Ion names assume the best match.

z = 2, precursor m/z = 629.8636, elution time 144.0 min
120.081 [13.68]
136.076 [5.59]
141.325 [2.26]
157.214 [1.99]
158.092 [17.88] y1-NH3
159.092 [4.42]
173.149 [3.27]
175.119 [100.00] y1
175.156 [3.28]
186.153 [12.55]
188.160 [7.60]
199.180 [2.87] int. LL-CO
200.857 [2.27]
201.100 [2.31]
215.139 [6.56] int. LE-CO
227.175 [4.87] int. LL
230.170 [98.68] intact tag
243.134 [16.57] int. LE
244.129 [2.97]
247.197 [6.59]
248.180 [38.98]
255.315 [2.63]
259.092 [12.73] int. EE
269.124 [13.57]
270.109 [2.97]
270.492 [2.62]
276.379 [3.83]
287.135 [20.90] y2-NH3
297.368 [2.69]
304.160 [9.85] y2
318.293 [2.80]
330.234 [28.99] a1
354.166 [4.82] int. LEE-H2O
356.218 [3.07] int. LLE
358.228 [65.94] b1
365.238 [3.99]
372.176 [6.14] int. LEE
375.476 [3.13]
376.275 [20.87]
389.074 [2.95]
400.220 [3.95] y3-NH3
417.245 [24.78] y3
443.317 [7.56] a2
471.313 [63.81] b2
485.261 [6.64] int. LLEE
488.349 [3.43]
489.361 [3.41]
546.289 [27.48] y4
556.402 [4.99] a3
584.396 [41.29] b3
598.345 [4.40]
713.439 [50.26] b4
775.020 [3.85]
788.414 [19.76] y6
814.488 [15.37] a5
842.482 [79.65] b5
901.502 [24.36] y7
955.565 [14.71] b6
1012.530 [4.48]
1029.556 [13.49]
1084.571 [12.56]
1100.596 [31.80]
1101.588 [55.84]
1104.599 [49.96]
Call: [TMT6plex]-QLLEELER
Confidence: 0.99
Mods: a TMT 6/10/11-plex tag on the N-terminus | Elemental formula: C52[13C]4H96N13[15N]O18 | Precursor error: -0.4 ppm | Bonds covered: 7 of 7 | From protein: Arginine and glutamate-rich protein 1 (ARGLU1, Q9NWB6) | Organism: Homo sapiens | Observed mass: 1257.713 Da

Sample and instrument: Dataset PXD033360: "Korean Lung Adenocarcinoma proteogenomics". The specimen is from Homo sapiens. Recorded for this sample: material: lung tissue; clinical group: never-smoker lung adenocarcinoma without EGFR or ALK alteration; extract: tryptic peptides, high-pH reversed-phase fraction, global proteome; fraction: 6. Enzymatic digestion was performed using trypsin. Spectra were acquired by HCD fragmentation; the instrument was Q Exactive.